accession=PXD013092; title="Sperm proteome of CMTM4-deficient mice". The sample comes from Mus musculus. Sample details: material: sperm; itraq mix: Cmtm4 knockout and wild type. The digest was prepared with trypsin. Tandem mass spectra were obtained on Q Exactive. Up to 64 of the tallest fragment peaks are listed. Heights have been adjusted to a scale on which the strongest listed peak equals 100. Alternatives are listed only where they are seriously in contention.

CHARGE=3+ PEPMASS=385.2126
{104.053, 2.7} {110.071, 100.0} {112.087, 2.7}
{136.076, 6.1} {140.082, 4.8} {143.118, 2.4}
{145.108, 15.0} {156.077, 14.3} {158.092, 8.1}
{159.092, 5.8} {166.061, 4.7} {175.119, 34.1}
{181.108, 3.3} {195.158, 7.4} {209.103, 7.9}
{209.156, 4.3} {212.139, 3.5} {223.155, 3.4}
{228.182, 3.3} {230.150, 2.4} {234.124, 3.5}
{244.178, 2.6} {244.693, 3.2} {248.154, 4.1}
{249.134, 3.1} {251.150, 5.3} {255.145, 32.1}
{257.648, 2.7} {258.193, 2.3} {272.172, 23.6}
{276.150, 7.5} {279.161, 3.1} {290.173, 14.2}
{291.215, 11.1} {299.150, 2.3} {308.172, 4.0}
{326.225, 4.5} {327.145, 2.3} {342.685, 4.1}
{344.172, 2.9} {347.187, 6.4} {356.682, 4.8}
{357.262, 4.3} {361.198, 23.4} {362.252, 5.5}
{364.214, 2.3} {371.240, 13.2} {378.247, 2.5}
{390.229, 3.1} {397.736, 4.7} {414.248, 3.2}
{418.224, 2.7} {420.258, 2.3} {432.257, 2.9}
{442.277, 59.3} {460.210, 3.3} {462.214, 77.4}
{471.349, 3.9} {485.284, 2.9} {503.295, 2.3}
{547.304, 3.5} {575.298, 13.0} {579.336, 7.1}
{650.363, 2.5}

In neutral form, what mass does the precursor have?
Applying (m/z − 1.00728) × 3 yields 1152.616 Da.

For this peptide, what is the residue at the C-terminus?
Arginine, i.e. R.

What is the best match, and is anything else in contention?
(itraq4)-MADLHAVPR
Reliability: 99%
Other contenders: none close

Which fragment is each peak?
y1 (175.119); y2 (272.172); y3 (371.240); y4 (442.277); y5 (579.336); y5(2+) (290.173); b1 (276.150); b2 (347.187); b3 (462.214); b4 (575.298); b5(2+) (356.682); y1-17 (158.092); y2-17 (255.145); a1 (248.154); a4 (547.304); internal HA-28 (181.108); internal HA (209.103); internal LH-28 (223.155); internal LH (251.150); internal HAV (308.172); imm M (104.053); imm H (110.071); imm R-17 (112.087); tag ion (145.108)

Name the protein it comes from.
Dihydropyrimidinase-related protein 3 (Dpysl3, Q62188), residues 488 to 496.

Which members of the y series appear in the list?
y1, y2, y3, y4 and y5.